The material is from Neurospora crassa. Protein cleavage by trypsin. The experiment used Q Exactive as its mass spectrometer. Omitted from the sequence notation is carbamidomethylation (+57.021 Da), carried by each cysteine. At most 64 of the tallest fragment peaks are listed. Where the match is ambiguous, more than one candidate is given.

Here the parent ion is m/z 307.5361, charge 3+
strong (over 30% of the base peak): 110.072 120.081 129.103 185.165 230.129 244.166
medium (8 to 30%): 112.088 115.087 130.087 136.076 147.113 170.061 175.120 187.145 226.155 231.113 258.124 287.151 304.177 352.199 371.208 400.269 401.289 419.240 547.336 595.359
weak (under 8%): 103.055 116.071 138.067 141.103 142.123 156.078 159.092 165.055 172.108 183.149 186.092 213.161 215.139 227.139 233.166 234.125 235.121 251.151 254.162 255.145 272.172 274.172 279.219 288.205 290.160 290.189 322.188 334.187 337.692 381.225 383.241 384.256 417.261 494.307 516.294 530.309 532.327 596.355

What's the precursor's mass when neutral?
919.586 Da [(m/z − 1.00728) × 3].

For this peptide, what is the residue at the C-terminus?
Lysine, written K.

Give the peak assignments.
147.113 -> y1 +K; 244.166 -> y2 +P; 381.225 -> y3 +H; 494.307 -> y4 +L; 595.359 -> y5 +T; 213.161 -> b2 +LV; 129.103 -> y1-H2O; 130.087 -> y1-NH3; 226.155 -> y2-H2O; 227.139 -> y2-NH3; 185.165 -> a2; 334.187 -> internal TLH-H2O; 352.199 -> internal TLH; 110.072 -> imm H

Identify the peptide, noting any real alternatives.
LVLTLHPK 0.99